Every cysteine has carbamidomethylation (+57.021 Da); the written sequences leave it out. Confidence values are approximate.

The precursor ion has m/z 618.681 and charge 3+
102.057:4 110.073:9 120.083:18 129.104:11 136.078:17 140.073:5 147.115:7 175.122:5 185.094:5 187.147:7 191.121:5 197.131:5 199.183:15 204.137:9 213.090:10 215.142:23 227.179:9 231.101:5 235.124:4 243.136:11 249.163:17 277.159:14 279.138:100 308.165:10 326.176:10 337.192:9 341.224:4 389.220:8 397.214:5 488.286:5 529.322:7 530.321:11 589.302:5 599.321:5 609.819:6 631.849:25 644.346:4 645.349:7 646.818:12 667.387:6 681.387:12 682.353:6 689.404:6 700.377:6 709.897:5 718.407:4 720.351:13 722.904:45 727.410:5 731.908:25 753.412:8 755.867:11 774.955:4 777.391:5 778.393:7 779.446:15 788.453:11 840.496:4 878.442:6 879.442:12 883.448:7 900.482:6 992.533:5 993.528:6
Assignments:
  279.138 y2
  227.179 b2
  341.224 b3
  727.410 b6
  840.496 b7
  631.849 b11²⁺
  681.387 b12²⁺
  731.908 b13²⁺
  788.453 b14²⁺
  722.904 b13-H2O²⁺
  779.446 b14-H2O²⁺
  199.183 a2
  185.094 internal-SP
  187.147 internal-IT-CO
  197.131 internal-IT-H2O
  215.142 internal-IT
  235.124 internal-PH
  243.136 internal-EI
  102.057 Imm-E
  110.073 Imm-H
  136.078 Imm-Y
Peptide candidates: {"LLNKEEITSPHVTLPY": 0.99}
Modifications: none; Calculated mass: 1852.9935 Da; Explained intensity: 52%; Bond coverage: 8 of 15; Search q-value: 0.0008; From protein: Catabolite control protein A (ccpA, A0A1D2KYW2); Residues: 308-323; Taxon: Brochothrix thermosphacta; Cleavage: one end was not made by the enzyme; Stretches of unproven order: K4-E6, T8-H11, P15-Y16

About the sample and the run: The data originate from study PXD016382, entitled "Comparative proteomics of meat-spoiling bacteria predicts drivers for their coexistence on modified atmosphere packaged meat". The sample: material: bacterial cells; medium: meat simulation medium; time: exponential growth phase. Protease used: trypsin. The measurements used Q Exactive HF-X as the mass spectrometer and HCD for fragmentation.